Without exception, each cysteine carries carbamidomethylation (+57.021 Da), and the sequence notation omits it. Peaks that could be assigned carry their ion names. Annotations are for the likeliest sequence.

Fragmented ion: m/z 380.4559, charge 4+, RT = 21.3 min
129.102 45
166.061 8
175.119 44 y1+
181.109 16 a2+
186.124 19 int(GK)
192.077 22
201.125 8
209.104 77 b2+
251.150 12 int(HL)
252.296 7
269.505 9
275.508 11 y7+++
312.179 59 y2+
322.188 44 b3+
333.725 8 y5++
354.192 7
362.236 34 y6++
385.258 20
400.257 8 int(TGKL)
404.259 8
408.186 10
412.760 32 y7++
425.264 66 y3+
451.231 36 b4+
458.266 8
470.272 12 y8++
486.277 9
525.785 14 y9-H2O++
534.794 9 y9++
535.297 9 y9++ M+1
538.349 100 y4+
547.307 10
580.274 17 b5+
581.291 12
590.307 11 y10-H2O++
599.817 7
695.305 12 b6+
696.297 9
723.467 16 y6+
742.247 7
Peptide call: AHLEEDTGKLIHR
Estimated probability: 99%
Other possibilities: -
Elemental formula: C65H107N21O21
Calculated monoisotopic mass: 1517.7950 Da
Error: -0.4 ppm
Taxon: Ferrimicrobium acidiphilum
Precursor neutral mass: 1517.794 Da
Stretches of unproven order: A1-H2

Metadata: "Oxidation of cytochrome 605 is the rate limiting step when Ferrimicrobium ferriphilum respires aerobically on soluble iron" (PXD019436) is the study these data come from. Species sampled: Ferrimicrobium acidiphilum DSM 19497. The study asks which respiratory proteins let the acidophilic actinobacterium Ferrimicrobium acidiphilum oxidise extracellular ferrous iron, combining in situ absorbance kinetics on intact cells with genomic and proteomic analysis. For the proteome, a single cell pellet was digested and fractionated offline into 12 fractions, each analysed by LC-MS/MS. Recorded for this sample: strain: DSM 19497; material: cells. The proteins underwent trypsin digestion. The instrument was Orbitrap Fusion, and the fragmentation method was HCD.